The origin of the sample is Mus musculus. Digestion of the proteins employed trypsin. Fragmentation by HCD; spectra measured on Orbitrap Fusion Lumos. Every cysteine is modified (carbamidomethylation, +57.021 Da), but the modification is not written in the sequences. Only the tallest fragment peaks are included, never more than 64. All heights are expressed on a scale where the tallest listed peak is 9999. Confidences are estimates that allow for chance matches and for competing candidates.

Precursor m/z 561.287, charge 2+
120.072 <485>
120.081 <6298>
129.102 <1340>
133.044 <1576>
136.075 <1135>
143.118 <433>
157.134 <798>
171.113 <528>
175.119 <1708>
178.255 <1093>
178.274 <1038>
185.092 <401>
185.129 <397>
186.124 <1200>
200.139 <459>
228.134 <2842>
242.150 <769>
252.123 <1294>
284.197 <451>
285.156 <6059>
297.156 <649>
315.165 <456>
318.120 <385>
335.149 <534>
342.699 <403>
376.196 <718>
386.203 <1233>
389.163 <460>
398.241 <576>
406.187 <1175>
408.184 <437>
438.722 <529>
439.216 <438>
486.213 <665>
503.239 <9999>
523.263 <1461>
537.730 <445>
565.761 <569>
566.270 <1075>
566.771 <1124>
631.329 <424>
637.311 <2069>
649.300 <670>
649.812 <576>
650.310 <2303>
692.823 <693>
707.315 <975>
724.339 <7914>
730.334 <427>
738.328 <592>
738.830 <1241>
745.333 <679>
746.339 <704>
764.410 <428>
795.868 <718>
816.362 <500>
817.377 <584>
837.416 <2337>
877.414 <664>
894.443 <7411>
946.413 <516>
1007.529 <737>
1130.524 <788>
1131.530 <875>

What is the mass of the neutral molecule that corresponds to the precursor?
1120.559 Da, where the mass equals 2 times (m/z − 1.00728).

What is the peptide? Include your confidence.
[Carbamyl]-ALGLSNFNSR 0.85; or something else 0.15

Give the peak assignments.
175.119: y(1), 376.196: y(3), 523.263: y(4), 637.311: y(5), 724.339: y(6), 837.416: y(7), 894.443: y(8), 1007.529: y(9), 228.134: b(2), 285.156: b(3), 398.241: b(4), 707.315: y(6)-NH3, 877.414: y(8)-NH3, 438.722: y(8)-H2O++, 439.216: y(8)-NH3++, 200.139: a(2), 143.118: LG-CO internal, 171.113: LG internal, 284.197: LGL internal, 297.156: LSN-H2O internal, 315.165: LSN internal, 120.081: immonium F